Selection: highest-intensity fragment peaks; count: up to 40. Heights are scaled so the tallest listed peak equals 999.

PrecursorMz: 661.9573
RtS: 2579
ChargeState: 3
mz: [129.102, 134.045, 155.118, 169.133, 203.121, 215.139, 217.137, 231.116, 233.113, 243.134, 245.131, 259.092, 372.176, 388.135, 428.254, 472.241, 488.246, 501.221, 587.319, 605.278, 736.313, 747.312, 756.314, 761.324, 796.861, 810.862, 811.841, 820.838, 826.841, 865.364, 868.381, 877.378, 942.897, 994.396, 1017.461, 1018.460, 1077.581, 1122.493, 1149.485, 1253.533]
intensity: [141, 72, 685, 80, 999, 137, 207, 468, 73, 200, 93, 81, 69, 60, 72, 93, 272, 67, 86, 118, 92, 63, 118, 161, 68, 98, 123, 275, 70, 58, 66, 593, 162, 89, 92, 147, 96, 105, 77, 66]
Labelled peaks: 134.05 [y1 +D] | 233.11 [y2 +V] | 605.28 [y5 +KED] | 736.31 [y6 +M] | 865.36 [y7 +E] | 994.40 [y8 +E] | 1122.49 [y9 +K] | 1253.53 [y10 +M] | 756.31 [y12++ +EE] | 820.84 [y13++ +E] | 877.38 [y14++ +I] | 942.90 [y15++ +M] | 231.12 [b2 +VM] | 747.31 [y12-H2O++] | 811.84 [y13-H2O++] | 868.38 [y14-H2O++] | 203.12 [a2] | 215.14 [internal IE-CO] | 217.14 [internal MI-CO] | 243.13 [internal IE] | 245.13 [internal MI] | 259.09 [internal EE] | 372.18 [internal IEE] | 388.14 [internal EEE] | 472.24 [internal KEDV] | 501.22 [internal IEEE]
First choice: VMIEEEMKEEMKEDVD
Confidence: 0.99
Modified residues: none; Calculated mass: 1982.8523 Da; Error: -1.1 ppm; Intensity explained: 68%; Cleavages seen: 12 of 15; Protein match: MRG/MORF4L-binding protein (MRGBP, Q9NV56); Protein positions: 120-135; Precursor neutral mass: 1982.850 Da

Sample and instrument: Sampled organism(s): Homo sapiens. Fragmentation by HCD.